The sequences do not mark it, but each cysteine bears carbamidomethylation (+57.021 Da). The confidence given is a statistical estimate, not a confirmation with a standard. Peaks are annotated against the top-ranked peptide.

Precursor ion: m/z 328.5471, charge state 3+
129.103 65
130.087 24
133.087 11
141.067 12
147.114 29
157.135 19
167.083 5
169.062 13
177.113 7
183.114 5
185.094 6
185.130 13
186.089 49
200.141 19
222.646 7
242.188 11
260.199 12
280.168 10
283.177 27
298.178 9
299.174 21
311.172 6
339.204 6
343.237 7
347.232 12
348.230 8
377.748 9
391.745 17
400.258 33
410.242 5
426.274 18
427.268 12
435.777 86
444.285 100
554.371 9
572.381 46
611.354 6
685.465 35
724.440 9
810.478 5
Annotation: 147.114 y1 +K | 260.199 y2 +L | 347.232 y3 +S | 444.285 y4 +P | 222.646 y4++ | 572.381 y5 +K | 685.465 y6 +L | 343.237 y6++ | 400.258 y7++ +N | 435.777 y8++ +A | 185.130 b2 +IA | 299.174 b3 +N | 724.440 b7 | 129.103 y1-H2O | 130.087 y1-NH3 | 242.188 y2-H2O | 426.274 y4-H2O | 554.371 y5-H2O | 391.745 y7-NH3++ | 427.268 y8-NH3++ | 157.135 a2 | 167.083 internal PS-H2O | 185.094 internal PS | 186.089 internal AN | 280.168 internal PSL-H2O | 298.178 internal PSL
Best candidate: IANLKPSLK
Estimated confidence: 0.99
Formula: C45H82N12O12
Calculated monoisotopic mass: 982.6175 Da
Share of listed intensity explained: 83%
Backbone bonds with an ion: 8 of 8
Protein's organism: Homo sapiens
Order not shown by the fragments: none

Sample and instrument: In terms of species, the sample is from Homo sapiens. MS/MS fragmentation: HCD.